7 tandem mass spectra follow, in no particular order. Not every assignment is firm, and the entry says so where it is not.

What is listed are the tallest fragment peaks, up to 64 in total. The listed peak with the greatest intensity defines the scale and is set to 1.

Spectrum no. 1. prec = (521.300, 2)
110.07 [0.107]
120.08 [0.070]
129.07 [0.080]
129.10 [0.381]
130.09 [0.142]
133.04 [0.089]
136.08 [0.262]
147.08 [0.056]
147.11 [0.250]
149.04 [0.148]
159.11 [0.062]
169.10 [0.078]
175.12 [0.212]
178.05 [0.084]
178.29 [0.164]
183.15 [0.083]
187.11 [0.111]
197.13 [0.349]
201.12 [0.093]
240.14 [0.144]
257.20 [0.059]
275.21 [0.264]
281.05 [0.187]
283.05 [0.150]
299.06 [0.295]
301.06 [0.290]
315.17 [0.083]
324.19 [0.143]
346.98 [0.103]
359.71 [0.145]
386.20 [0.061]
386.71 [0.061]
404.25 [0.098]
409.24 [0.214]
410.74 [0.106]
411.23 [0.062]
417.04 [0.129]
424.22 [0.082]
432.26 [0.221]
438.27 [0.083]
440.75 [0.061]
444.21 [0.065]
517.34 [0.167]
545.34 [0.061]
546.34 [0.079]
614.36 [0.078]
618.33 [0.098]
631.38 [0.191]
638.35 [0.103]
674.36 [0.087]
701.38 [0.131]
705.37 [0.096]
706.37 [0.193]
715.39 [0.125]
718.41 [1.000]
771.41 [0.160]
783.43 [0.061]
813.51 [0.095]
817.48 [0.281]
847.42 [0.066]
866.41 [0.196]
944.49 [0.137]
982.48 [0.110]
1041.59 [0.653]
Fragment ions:
y1-H2O: 129.10
y1-NH3: 130.09
y1: 147.11
a2: 197.13
y2: 275.21
internal SNL: 315.17
b3: 324.19
y6²⁺: 359.71
y3: 404.25
y7²⁺: 409.24
internal SNLE: 444.21
y4: 517.34
y5-NH3: 614.36
y5: 631.38
b6: 638.35
y6-NH3: 701.38
y6: 718.41
y7: 817.48
prec: 1041.59
Matches:
1) (-17.03)-QLVSNLEKK | 50%
2) (-17.03)-QIVSNLEKK | 50%
Mass alone cannot separate the I and L versions.

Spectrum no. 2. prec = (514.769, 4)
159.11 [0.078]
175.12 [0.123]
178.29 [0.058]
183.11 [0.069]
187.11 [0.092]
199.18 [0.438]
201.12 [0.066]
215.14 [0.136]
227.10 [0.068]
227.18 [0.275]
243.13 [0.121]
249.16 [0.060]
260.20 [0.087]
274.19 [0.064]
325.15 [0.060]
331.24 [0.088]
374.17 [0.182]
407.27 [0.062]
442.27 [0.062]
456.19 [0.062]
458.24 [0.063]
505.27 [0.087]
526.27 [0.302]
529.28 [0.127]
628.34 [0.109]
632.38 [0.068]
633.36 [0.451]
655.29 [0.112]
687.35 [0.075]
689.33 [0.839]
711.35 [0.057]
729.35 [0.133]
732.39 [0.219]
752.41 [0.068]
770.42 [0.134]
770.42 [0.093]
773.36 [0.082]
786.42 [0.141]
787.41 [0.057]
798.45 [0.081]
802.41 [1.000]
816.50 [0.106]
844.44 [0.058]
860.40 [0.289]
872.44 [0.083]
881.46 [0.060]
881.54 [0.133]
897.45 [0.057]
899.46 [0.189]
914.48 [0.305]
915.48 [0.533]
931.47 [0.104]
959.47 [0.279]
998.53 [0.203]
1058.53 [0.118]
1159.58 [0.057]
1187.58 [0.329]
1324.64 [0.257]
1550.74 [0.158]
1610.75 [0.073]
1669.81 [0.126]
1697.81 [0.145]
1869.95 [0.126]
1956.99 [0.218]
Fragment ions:
a2: 159.11
b2: 187.11
y2: 260.20
internal PEF: 374.17
y3: 407.27
b5-NH3: 526.27
y5: 633.36
y6-H2O: 752.41
y6: 770.42
y7-H2O: 881.46
y7: 899.46
a9: 931.47
b9: 959.47
y8: 998.53
b10: 1058.53
y16: 1869.95
y17: 1956.99
Matches:
1) VSEARPSTMVVEHPEFLK | 99%
Formula: C91H146N24O28S | Monoisotopic mass: 2055.0459 Da | Bonds covered: 9 of 17 | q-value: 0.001

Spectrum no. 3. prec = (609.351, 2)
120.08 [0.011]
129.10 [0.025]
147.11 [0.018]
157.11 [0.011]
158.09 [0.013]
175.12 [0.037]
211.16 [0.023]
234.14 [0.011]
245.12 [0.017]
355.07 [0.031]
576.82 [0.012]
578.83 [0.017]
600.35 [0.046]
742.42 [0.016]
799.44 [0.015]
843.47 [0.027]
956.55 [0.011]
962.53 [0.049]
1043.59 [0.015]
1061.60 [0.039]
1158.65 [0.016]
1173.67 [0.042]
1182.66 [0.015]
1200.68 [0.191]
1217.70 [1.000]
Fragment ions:
y1-H2O: 157.11
y1-NH3: 158.09
y1: 175.12
y2-NH3: 245.12
prec-H2O²⁺: 600.35
b7: 742.42
b8: 843.47
b9: 956.55
y9: 962.53
b10: 1043.59
y10: 1061.60
prec: 1217.70
Matches:
1) RVSTLANTLSR | 99%
Formula: C50H92N18O17 | Monoisotopic mass: 1216.6888 Da | Bonds covered: 6 of 10 | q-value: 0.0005

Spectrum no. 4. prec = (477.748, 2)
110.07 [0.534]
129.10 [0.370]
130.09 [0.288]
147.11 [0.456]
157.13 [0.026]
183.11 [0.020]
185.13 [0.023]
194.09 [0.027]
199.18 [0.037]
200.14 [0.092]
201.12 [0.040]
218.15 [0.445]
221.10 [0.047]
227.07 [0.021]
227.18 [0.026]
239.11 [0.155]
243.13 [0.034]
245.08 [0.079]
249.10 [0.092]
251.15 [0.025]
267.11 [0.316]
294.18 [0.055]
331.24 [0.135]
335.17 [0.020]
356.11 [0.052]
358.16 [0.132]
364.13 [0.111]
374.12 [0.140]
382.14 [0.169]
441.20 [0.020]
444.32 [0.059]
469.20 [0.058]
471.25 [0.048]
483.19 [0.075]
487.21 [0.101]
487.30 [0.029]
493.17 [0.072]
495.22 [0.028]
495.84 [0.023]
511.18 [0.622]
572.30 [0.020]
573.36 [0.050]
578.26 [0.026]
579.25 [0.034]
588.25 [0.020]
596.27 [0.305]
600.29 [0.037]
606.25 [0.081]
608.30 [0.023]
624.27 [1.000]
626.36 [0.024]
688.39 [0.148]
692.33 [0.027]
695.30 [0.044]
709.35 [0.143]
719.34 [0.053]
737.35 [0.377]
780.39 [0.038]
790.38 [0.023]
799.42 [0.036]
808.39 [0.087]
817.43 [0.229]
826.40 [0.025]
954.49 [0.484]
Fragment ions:
H immonium: 110.07
y1-H2O: 129.10
y1-NH3: 130.09
y1: 147.11
internal LA-CO: 157.13
internal LA: 185.13
internal LL-CO: 199.18
y2-H2O: 200.14
y2-NH3: 201.12
y2: 218.15
internal ED-H2O: 227.07
internal LL: 227.18
a2: 239.11
internal EL: 243.13
internal ED: 245.08
b2-H2O: 249.10
b2: 267.11
y3: 331.24
internal EDE-H2O: 356.11
internal DEL: 358.16
b3-H2O: 364.13
internal EDE: 374.12
b3: 382.14
y4: 444.32
internal DELL: 471.25
a4: 483.19
internal EDEL: 487.21
b4-H2O: 493.17
b4: 511.18
y5: 573.36
a5: 596.27
b5-H2O: 606.25
b5: 624.27
y6: 688.39
a6: 709.35
b6-H2O: 719.34
b6: 737.35
a7: 780.39
b7-H2O: 790.38
y7-H2O: 799.42
b7: 808.39
y7: 817.43
prec: 954.49
Matches:
1) HEDELLAK | 99%
Formula: C41H67N11O15 | Monoisotopic mass: 953.4818 Da | Bonds covered: 7 of 7 | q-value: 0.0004

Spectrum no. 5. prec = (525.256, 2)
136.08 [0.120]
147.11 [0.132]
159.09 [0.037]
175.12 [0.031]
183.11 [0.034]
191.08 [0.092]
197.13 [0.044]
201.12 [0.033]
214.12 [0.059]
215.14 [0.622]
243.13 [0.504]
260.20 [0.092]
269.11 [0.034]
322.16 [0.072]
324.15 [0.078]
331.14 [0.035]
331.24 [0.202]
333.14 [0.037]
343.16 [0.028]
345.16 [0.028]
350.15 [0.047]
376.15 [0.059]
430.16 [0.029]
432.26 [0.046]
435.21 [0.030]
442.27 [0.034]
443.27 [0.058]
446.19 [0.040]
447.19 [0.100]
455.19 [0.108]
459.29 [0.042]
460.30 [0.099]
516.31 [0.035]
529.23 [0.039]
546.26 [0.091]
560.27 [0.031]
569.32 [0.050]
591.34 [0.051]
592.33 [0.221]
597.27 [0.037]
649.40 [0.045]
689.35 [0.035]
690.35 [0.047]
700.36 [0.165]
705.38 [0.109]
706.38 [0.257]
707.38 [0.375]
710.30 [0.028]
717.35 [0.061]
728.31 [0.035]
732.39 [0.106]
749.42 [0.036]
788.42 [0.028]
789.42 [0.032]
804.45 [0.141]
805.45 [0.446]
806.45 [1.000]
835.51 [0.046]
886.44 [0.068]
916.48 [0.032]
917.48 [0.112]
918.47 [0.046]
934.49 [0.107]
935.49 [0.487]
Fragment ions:
Y immonium: 136.08
y1: 147.11
W immonium: 159.09
a2: 322.16
b2: 350.15
y3: 432.26
y6-NH3²⁺: 435.21
y4: 569.32
y5: 700.36
y6: 886.44
Matches:
1) YWMHWVK | 90%
Formula: C53H68N12O9S | Monoisotopic mass: 1048.4953 Da | Bonds covered: 5 of 6 | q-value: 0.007

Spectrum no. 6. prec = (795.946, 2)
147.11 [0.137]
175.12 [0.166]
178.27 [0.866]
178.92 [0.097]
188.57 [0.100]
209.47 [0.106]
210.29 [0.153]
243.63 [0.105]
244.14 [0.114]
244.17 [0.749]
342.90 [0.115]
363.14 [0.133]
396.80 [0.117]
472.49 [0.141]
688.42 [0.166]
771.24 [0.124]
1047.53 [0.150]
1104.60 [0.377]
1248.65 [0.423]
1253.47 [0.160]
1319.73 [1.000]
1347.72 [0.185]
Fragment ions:
y1: 147.11
y2: 244.17
b10: 1104.60
b12: 1248.65
a13: 1319.73
b13: 1347.72
Matches:
1) RLIYAASTLDSGVPK | 90%
Formula: C71H119N19O22 | Monoisotopic mass: 1589.8777 Da | Bonds covered: 4 of 14 | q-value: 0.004

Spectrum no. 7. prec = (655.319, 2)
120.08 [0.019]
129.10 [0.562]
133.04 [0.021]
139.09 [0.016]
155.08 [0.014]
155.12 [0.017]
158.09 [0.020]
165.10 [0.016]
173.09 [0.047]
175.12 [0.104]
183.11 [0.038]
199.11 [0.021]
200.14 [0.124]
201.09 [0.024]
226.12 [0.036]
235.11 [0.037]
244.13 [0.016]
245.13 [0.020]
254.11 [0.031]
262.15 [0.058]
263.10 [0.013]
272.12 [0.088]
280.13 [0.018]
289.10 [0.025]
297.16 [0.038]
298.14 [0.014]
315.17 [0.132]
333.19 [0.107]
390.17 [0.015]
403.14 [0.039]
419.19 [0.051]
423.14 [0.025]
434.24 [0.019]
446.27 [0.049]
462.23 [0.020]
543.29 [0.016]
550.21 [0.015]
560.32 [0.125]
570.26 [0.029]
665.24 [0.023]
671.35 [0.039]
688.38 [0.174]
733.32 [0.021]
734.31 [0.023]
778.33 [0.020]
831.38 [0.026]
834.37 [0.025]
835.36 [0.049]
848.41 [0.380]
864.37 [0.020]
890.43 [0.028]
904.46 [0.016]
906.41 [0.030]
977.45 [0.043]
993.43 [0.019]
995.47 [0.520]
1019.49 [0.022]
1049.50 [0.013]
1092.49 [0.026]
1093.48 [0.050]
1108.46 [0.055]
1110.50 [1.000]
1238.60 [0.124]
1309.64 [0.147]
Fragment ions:
F immonium: 120.08
C(cam) immonium: 133.04
y1-NH3: 158.09
y1: 175.12
b2-NH3: 183.11
b2: 200.14
internal DF-CO: 235.11
internal KD: 244.13
y2-NH3: 245.13
y2: 262.15
internal DF: 263.10
internal C(+57.02)Q: 289.10
b3-H2O: 297.16
b3-NH3: 298.14
b3: 315.17
y3: 333.19
internal C(+57.02)QN: 403.14
internal DFC(+57.02): 423.14
y4: 446.27
b4: 462.23
y5-NH3: 543.29
internal FC(+57.02)QN: 550.21
y5: 560.32
y6-NH3: 671.35
y6: 688.38
y7-NH3: 831.38
y7: 848.41
b7: 864.37
b8: 977.45
y8: 995.47
y9-H2O: 1092.49
y9-NH3: 1093.48
y9: 1110.50
y10: 1238.60
prec: 1309.64
Matches:
1) AKDFC(+57.02)QNIASR | 99%
Formula: C54H88N18O18S | Monoisotopic mass: 1308.6245 Da | Bonds covered: 10 of 10 | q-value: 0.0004

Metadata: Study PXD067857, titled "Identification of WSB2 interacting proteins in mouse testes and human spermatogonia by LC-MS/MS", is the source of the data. The study's record names Homo sapiens and Mus musculus. Sample details: material: testis lysate; treatment: control IgG pull-down. Cleaved with trypsin. The mass spectrometer was Orbitrap Fusion Lumos. Fragment m/z values are singly charged equivalents where a charge could be assigned, and as recorded otherwise.